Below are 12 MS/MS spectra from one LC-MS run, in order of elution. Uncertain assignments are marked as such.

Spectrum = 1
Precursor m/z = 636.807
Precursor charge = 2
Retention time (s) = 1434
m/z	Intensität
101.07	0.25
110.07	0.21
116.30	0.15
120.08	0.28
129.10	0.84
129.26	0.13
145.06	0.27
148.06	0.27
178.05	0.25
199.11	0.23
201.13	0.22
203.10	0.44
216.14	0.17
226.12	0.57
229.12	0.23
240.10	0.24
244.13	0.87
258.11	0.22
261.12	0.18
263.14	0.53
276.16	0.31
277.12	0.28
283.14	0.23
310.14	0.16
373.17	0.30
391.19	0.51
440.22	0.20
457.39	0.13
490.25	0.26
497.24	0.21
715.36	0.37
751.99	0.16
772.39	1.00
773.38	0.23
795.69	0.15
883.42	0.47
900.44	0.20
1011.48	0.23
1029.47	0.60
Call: SGVEQGPQVDKE (confident)
Mods: none | Calculated mass: 1271.5994 Da | Explained intensity: 62% | Bond coverage: 9 of 11 | From protein: Aldehyde dehydrogenase domain-containing protein (AXG93_3825s1230, A0A176W9A7)
Peak assignments:
y1: 148.06
y2: 276.16
y3: 391.19
y4: 490.25
y6: 715.36
y7: 772.39
y8: 900.44
y9: 1029.47
b2: 145.06
b3: 244.13
b4: 373.17
y8-NH3: 883.42
y9-H2O: 1011.48
b3-H2O: 226.12
a3: 216.14
int. VE-CO: 201.13
int. VE: 229.12
int. EQ-H2O: 240.10
int. EQ: 258.11
int. PQVD: 440.22
imm(Q): 101.07

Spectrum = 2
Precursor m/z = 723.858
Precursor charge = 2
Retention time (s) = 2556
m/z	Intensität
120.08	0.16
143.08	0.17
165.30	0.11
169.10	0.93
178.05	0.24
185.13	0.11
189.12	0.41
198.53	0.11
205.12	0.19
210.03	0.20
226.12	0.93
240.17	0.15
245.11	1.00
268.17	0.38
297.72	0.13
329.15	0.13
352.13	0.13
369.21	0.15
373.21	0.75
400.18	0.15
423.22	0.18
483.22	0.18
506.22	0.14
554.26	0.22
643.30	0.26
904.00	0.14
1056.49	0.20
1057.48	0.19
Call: AAADATAAATTGTPAVS (fairly confident)
Mods: none | Calculated mass: 1445.6998 Da | Explained intensity: 35% | Bond coverage: 6 of 16
Peak assignments:
y2: 205.12
y4: 373.21
b2: 143.08
b4: 329.15
b5: 400.18
b8: 643.30
b6-H2O: 483.22
b7-H2O: 554.26
b13-H2O: 1056.49
int. PAV: 268.17
int. TPAV: 369.21

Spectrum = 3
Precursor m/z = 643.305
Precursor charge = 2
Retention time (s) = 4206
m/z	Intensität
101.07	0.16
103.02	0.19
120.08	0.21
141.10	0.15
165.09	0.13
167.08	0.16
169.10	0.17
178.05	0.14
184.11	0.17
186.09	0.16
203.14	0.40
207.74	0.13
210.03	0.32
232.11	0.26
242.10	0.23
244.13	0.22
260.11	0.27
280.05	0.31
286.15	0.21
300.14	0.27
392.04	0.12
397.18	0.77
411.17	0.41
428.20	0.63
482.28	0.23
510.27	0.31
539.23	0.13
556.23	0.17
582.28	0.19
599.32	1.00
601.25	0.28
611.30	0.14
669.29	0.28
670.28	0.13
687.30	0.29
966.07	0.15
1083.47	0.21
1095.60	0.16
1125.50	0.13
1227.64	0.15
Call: QMPAMQPGGGQLA (leaning)
Peak assignments:
y2: 203.14
y7: 599.32
b2: 260.11
b4: 428.20
b6: 687.30
b11: 1083.47
y7-NH3: 582.28
b2-H2O: 242.10
b4-NH3: 411.17
b6-H2O: 669.29
b6-NH3: 670.28
a1: 101.07
a2: 232.11
int. PA-CO: 141.10
int. PA: 169.10
int. GQ: 186.09
int. MPA: 300.14
int. PGGGQ: 397.18

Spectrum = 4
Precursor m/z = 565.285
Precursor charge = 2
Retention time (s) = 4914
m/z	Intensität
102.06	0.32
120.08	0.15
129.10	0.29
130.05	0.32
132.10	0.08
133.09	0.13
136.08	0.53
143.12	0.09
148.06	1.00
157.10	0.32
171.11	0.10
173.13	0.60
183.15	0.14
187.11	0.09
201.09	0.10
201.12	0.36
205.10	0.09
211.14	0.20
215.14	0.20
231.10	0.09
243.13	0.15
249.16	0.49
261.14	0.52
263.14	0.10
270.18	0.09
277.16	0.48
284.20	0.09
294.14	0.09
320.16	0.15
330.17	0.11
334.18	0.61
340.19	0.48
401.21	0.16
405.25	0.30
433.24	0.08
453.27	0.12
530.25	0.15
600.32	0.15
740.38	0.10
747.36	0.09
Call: SLEAEPLELE (confident)
Mods: none | Calculated mass: 1128.5550 Da | Explained intensity: 47% | Bond coverage: 7 of 9 | From protein: S1 motif domain-containing protein (AXG93_4080s1040, A0A176VUZ3)
Peak assignments:
y1: 148.06
y2: 261.14
y5: 600.32
b2: 201.12
b3: 330.17
b4: 401.21
b5: 530.25
b7: 740.38
y1-H2O: 130.05
y2-H2O: 243.13
a2: 173.13
int. EPL: 340.19
int. PLEL: 453.27
imm(E): 102.06

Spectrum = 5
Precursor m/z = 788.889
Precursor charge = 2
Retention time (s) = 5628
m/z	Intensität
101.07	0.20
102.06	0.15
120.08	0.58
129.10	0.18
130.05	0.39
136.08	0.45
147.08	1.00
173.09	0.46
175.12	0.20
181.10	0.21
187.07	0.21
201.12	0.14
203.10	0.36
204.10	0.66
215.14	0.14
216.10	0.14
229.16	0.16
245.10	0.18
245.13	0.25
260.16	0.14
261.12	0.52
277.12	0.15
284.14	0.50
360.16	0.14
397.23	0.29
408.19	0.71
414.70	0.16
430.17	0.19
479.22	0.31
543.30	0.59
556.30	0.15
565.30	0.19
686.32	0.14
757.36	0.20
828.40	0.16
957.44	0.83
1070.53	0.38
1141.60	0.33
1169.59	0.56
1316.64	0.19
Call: RQNTGEAAEIVFGGQ (confident)
Mods: none | Calculated mass: 1575.7641 Da | Explained intensity: 59% | Bond coverage: 9 of 14
Peak assignments:
y1: 147.08
y2: 204.10
y3: 261.12
y4: 408.19
b6: 686.32
b7: 757.36
b8: 828.40
b8^2: 414.70
b9: 957.44
b9^2: 479.22
b10: 1070.53
b11: 1169.59
y1-NH3: 130.05
y2-NH3: 187.07
a11: 1141.60
int. NT: 216.10
imm(Q): 101.07
imm(E): 102.06
imm(F): 120.08

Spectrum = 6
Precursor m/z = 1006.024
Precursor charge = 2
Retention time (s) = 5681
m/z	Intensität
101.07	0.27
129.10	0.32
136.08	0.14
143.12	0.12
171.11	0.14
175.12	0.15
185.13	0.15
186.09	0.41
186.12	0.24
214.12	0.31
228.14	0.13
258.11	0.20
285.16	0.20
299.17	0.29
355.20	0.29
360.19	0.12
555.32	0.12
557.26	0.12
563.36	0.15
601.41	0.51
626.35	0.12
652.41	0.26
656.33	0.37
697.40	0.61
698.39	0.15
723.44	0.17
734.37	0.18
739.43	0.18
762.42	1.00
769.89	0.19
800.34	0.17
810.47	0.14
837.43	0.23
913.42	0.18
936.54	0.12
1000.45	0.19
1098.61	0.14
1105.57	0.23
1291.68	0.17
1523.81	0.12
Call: AVQEEDQLSPEKLAIANVG (confident)
Mods: none | Calculated mass: 2010.0269 Da | Explained intensity: 23% | Bond coverage: 9 of 18
Peak assignments:
y4: 360.19
y11: 1098.61
b2: 171.11
b3: 299.17
b5: 557.26
b7: 800.34
b8: 913.42
b9: 1000.45
b13^2: 734.37
b14^2: 769.89
a2: 143.12
imm(Q): 101.07

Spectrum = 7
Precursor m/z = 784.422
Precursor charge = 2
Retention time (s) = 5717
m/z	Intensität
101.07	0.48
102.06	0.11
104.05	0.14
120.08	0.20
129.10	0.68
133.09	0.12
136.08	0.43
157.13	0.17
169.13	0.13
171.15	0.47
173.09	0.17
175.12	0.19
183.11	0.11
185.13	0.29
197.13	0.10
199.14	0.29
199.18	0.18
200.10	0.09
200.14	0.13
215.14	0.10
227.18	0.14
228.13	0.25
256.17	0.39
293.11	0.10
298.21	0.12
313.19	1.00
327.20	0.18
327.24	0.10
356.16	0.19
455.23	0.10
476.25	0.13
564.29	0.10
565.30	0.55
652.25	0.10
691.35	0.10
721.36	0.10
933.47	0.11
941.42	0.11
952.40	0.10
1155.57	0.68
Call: VVGVALDYSVPSKYA (tentative)
Peak assignments:
y5: 565.30
b2: 199.14
b3: 256.17
a2: 171.15
int. GVA: 228.13
int. PSK: 313.19
int. VGVA: 327.20
int. PSKY: 476.25
imm(Y): 136.08

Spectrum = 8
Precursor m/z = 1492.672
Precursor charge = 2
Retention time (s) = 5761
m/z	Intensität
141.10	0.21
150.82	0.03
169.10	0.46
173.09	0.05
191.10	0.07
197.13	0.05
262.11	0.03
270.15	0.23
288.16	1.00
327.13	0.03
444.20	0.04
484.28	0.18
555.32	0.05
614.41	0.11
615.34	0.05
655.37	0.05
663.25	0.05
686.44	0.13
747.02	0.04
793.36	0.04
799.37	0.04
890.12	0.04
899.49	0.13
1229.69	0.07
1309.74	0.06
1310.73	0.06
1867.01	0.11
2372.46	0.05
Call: YMNEAALGDANADAIAQGNFFEDAPVPAT at M+1 (doubtful) / YMNEAALGDANADAIAQGN[Deamidated]FFEDAPVPAT (doubtful) / YMNEAALGDAN[Deamidated]ADAIAQGNFFEDAPVPAT (doubtful)
Deamidation and a 13C precursor both add about 1 Da.
Peak assignments for the first candidate:
y2: 191.10
y3: 288.16
y5: 484.28
y6: 555.32
b7: 793.36
y2-H2O: 173.09
y3-H2O: 270.15
b6-NH3: 663.25
int. AP-CO: 141.10
int. AP: 169.10
int. PV: 197.13

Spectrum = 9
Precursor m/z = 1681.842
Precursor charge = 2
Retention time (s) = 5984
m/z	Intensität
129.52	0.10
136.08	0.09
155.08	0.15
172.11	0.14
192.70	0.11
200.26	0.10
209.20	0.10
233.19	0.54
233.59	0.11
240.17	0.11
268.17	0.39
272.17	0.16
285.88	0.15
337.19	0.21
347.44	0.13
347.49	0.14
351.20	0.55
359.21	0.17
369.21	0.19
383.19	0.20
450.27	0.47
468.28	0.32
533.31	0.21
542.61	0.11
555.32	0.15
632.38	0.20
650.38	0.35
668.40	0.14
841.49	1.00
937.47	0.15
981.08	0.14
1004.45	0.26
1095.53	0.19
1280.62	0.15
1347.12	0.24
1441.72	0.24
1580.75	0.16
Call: SIPGLTVPSPDSGATGSFFTPINISAETGAESPR at M+2 (tentative)
Peak assignments:
y2: 272.17
y3: 359.21
y10: 1004.45
y14: 1441.72
y27^2: 1347.12
y32^2: 1580.75
b5: 468.28
b7: 668.40
b4-H2O: 337.19
b5-H2O: 450.27
b7-H2O: 650.38
int. IPG: 268.17
int. PGLT: 369.21

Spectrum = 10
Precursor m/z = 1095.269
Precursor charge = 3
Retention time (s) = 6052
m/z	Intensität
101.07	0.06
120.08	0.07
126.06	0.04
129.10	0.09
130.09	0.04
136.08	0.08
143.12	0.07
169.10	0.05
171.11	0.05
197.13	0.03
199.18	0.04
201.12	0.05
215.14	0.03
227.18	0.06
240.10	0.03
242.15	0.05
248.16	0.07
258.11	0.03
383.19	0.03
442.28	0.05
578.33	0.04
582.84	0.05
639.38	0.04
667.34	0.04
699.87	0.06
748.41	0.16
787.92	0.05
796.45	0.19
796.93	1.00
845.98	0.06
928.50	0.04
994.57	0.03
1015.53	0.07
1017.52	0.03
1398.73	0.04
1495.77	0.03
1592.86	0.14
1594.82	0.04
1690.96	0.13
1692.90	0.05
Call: SELRPAVLQLGLEQGVPPPSAKPEADELITK at M+1 (fairly confident)
Mods: none | Calculated mass: 3281.7871 Da | Explained intensity: 84% | Bond coverage: 9 of 30 | From protein: EF-hand domain-containing protein (AXG93_2953s1030, A0A176WMY0)
Peak assignments:
y2: 248.16
y9: 1015.53
y13: 1398.73
y13^2: 699.87
y14: 1495.77
y14^2: 748.41
y15: 1592.86
y15^2: 796.93
b9: 994.57
b11^2: 582.84
b12^2: 639.38
b15^2: 796.45
b16: 1690.96
b16^2: 845.98
y1-H2O: 129.10
y1-NH3: 130.09
b15-NH3^2: 787.92
int. AV-CO: 143.12
int. PA: 169.10
int. AV: 171.11
int. VP: 197.13
int. LI-CO: 199.18
int. IT: 215.14
int. LI: 227.18
int. EQ-H2O: 240.10
int. LQ: 242.15
int. EQ: 258.11
int. PPPSAK: 578.33
imm(Q): 101.07

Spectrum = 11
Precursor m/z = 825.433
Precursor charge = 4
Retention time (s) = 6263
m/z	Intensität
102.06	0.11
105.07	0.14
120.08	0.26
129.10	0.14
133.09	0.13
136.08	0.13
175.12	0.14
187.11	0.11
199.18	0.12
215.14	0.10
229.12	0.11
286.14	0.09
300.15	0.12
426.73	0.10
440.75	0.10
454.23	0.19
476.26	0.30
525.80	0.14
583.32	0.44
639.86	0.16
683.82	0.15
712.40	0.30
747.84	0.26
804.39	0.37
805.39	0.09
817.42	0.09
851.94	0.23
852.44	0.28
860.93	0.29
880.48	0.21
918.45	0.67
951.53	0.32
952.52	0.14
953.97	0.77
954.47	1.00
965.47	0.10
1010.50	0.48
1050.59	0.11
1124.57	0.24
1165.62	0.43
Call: VLERDVPAAVDILADILQNSSFDQDRIER at M+1 (fairly confident)
Mods: none | Calculated mass: 3296.7001 Da | Explained intensity: 86% | Bond coverage: 13 of 28 | From protein: mitochondrial processing peptidase (AXG93_3873s1270, A0A176VI01)
Peak assignments:
y1: 175.12
y11^2: 683.82
y12^2: 747.84
y13^2: 804.39
y14^2: 860.93
y15^2: 918.45
y16^2: 953.97
y17^2: 1010.50
y19^2: 1124.57
b6: 712.40
b8: 880.48
b8^2: 440.75
b9: 951.53
b9^2: 476.26
b10: 1050.59
b10^2: 525.80
b11: 1165.62
b11^2: 583.32
b12^2: 639.86
y14-H2O^2: 851.94
int. DI: 229.12
int. AVD: 286.14
int. LAD: 300.15
int. PAAVD: 454.23
imm(E): 102.06
imm(F): 120.08
y14-H2O^2 M+1: 852.44
y16^2 M+1: 954.47

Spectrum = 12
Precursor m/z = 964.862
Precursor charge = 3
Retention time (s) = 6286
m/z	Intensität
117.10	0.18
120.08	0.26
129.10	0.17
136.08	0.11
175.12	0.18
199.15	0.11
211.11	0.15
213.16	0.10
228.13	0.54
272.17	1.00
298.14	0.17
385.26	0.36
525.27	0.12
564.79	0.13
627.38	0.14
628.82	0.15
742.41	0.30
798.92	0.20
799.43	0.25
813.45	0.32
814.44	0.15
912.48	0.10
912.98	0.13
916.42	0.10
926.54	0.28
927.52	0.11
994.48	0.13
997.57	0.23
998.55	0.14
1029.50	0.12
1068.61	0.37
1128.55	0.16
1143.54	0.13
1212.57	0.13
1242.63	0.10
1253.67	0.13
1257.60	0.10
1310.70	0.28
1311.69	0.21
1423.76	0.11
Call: VQPAESFQQQLVILGNAAALADELLPR at M+1 (confident)
Mods: none | Calculated mass: 2890.5553 Da | Explained intensity: 62% | Bond coverage: 14 of 26 | From protein: Exocyst component Exo84 C-terminal domain-containing protein (AXG93_2997s1250, A0A176VRM7)
Peak assignments:
y1: 175.12
y2: 272.17
y3: 385.26
y5: 627.38
y6: 742.41
y7: 813.45
y8: 926.54
y9: 997.57
y10: 1068.61
y12: 1253.67
y13: 1310.70
b2: 228.13
b5: 525.27
b10: 1143.54
b2-NH3: 211.11
int. LV: 213.16
int. PAE: 298.14
imm(F): 120.08

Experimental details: Derived from Marchantia polymorpha. Protease for the digest: trypsin. Precursors were fragmented using HCD; instrument: Q Exactive.